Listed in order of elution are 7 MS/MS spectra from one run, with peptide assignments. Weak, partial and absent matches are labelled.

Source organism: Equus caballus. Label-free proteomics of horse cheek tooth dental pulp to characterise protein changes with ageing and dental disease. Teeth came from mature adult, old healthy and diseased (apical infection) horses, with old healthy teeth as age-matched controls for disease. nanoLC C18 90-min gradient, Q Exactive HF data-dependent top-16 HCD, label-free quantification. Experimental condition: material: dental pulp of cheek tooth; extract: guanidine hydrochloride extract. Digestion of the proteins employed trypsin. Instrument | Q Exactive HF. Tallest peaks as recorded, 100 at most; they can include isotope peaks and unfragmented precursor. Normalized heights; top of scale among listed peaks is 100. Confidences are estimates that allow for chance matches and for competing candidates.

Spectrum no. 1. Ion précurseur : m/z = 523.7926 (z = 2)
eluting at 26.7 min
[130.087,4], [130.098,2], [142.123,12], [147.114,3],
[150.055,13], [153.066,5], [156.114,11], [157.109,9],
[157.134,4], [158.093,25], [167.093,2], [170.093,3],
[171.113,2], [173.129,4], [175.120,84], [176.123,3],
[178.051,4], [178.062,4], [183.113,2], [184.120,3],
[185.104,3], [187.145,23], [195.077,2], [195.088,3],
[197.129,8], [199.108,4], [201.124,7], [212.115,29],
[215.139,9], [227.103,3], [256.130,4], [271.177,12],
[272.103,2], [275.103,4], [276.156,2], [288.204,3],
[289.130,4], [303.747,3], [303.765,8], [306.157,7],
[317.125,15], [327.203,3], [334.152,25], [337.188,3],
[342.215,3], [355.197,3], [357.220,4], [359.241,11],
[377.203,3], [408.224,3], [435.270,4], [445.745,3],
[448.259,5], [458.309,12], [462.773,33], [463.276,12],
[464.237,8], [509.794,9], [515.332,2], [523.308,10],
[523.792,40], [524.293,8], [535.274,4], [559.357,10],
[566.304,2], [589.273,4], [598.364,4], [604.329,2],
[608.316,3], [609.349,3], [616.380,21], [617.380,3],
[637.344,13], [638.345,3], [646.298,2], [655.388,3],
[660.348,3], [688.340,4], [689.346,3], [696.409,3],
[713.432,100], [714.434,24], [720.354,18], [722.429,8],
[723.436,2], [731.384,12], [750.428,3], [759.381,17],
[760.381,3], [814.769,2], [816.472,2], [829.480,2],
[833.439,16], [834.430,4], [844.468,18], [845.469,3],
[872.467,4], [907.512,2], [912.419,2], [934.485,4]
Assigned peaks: 175.120 y1 +R, 288.204 y2 +L, 458.309 y4 +AV, 559.357 y5 +T, 616.380 y6 +G, 816.472 y8 +AE, 589.273 b6, 759.381 b8 +AV, 872.467 b9 +L, 157.109 y1-H2O, 158.093 y1-NH3, 271.177 y2-NH3, 598.364 y6-H2O, 731.384 a8, 844.468 a9, 523.792 prec++, 176.123 y1 isotope, 524.293 prec++ isotope, 617.380 y6 isotope, 760.381 b8 isotope, 845.469 a9 isotope
Candidate: VMAEGTAVLR (doubtful, 35%)
Further peaks fit a co-eluting peptide: ITIGQASTEK, charge 2, m/z 524.29; its peaks: 147.114 y1, 215.139 b2, 276.156 y2, 377.203 y3, 464.237 y4, 535.274 y5, 720.354 y7, 833.439 y8, 934.485 y9

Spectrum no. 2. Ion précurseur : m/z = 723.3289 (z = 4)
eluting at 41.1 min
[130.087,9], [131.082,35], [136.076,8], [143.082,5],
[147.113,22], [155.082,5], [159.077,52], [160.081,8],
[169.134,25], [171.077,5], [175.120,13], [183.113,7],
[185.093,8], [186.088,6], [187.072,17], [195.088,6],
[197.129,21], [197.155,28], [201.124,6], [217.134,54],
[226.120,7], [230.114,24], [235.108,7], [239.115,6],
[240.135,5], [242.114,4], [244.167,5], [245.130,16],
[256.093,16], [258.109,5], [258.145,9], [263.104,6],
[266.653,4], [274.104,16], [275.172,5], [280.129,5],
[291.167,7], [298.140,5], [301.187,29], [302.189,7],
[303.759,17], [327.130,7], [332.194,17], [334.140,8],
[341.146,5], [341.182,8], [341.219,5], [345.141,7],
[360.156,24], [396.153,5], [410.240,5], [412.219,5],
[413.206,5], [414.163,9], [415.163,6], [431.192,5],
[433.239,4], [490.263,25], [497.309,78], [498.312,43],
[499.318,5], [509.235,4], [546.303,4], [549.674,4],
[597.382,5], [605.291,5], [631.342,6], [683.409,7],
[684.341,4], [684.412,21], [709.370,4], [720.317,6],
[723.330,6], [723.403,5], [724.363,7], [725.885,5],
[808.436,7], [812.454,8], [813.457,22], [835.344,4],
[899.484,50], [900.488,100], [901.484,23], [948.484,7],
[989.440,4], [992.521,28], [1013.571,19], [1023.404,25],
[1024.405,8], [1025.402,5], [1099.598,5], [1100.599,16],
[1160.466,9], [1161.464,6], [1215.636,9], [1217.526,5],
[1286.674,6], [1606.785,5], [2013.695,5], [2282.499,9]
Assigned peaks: none
Candidate: no peptide assigned

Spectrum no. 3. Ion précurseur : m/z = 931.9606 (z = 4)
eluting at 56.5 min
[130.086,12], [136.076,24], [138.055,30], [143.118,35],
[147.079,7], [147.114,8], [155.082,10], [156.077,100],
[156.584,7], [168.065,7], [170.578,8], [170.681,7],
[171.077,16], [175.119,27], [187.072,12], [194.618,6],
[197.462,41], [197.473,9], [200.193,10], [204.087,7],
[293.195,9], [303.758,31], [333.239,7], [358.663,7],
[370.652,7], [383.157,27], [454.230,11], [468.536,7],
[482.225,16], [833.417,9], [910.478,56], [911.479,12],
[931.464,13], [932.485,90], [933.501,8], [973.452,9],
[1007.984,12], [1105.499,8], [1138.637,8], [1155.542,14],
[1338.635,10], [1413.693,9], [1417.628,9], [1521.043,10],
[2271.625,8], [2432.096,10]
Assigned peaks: none
Candidate: none found

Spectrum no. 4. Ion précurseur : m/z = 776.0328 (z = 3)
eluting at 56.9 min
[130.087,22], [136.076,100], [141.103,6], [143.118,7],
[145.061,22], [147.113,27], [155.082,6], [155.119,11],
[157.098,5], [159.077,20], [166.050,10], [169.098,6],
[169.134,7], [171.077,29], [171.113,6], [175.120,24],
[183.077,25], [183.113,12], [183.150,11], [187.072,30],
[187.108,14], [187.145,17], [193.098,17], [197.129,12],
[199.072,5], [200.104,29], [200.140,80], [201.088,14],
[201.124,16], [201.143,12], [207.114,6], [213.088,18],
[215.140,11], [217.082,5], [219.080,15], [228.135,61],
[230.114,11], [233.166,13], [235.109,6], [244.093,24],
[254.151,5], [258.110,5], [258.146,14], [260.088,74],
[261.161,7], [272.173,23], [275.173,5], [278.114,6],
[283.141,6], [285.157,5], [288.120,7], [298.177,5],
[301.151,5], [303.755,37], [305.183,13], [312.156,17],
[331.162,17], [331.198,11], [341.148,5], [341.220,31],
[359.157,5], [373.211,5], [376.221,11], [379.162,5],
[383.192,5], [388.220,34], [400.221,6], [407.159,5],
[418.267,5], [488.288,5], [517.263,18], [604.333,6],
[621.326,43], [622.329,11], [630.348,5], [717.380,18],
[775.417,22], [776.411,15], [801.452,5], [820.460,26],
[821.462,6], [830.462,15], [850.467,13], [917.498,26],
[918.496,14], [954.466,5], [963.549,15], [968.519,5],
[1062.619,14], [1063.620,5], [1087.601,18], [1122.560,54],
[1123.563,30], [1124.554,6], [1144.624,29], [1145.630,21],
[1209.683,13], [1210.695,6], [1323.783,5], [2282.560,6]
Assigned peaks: none
Candidate: no reliable match
Part of the spectrum fits: DAGYGGLSLSIEGPSK, charge 2, m/z 775.89; its peaks: 147.113 y1, 187.072 b2, 244.093 b3, 331.198 y3, 388.220 y4, 407.159 b4, 517.263 y5, 630.348 y6, 717.380 y7, 830.462 y8, 917.498 y9, 1087.601 y11, 1144.624 y12

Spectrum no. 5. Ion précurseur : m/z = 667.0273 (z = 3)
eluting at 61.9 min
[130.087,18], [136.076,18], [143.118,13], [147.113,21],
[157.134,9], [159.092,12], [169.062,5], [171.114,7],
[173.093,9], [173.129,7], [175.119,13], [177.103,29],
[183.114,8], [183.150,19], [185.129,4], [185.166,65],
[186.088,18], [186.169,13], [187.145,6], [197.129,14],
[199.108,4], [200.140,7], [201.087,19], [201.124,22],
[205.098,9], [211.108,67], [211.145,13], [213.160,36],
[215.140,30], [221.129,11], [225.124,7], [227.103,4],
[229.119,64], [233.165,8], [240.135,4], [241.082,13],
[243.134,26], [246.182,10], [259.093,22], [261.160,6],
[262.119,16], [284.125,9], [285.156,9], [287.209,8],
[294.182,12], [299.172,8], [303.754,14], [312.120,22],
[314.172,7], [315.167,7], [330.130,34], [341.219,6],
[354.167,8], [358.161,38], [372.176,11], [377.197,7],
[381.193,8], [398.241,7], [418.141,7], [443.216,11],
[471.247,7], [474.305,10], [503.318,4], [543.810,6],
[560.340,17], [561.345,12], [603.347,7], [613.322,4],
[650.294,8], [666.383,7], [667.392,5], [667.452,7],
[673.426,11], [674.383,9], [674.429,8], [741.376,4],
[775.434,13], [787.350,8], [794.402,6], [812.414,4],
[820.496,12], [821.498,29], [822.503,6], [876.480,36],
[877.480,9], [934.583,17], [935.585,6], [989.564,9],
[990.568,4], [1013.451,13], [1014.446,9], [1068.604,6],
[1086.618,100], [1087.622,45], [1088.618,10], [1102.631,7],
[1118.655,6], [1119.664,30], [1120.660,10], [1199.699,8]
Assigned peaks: 147.113 y1 +K, 474.305 y5, 603.347 y6 +E, 674.383 y7 +A, 775.434 y8 +T, 876.480 y9 +T, 989.564 y10 +L, 1086.618 y11 +P, 543.810 y11++, 1199.699 y12 +L, 229.119 b2 +(ac)-SV, 358.161 b3 +E, 471.247 b4 +L, 130.087 y1-NH3, 1068.604 y11-H2O, 211.108 b2-H2O, 201.124 a2, 312.120 internal EEA-H2O, 314.172 internal EAL, 330.130 internal EEA, 354.167 internal ELE-H2O, 372.176 internal ELE, 443.216 internal LEEA, 613.322 internal PLTTAE, 877.480 y9 isotope, 990.568 y10 isotope, 1087.622 y11 isotope, 1088.618 y11 2nd isotope
Candidate: (ac)-SVELEEALPLTTAEGAAKK (confident, 99%)
Further peaks fit a co-eluting peptide: LVGQIFLGGSIVK, charge 2, m/z 665.91; its peaks: 213.160 b2, 246.182 y2, 398.241 b4, 503.318 y5, 560.340 y6, 673.426 y7, 820.496 y8, 1118.655 y11

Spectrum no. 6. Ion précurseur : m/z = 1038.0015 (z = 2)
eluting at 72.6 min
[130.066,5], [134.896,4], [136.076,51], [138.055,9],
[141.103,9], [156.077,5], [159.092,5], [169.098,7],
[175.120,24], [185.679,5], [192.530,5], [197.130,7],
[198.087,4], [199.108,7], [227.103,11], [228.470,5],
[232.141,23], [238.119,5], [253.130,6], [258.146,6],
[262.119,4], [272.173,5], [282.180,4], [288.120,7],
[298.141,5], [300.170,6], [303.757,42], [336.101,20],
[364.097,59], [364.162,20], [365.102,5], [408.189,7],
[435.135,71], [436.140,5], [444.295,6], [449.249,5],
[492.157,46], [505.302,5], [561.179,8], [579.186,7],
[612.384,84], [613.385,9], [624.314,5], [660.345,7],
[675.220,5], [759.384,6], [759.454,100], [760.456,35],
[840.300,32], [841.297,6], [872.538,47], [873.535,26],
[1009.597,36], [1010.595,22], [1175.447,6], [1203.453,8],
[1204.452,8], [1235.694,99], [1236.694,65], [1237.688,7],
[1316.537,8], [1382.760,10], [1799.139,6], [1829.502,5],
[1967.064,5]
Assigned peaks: none
Candidate: unknown

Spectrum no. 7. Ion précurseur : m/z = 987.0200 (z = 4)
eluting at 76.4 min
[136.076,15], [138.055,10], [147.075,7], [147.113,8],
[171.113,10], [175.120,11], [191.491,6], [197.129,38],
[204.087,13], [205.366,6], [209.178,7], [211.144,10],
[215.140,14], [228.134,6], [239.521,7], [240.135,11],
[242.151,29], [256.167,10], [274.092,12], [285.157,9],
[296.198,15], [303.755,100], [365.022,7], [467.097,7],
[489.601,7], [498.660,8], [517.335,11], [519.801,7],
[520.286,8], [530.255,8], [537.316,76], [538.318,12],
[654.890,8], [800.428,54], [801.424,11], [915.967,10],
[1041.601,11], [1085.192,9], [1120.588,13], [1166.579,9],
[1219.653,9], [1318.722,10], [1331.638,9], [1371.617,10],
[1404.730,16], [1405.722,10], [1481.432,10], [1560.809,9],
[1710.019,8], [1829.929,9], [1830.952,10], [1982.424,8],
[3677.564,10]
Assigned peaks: none
Candidate: no reliable match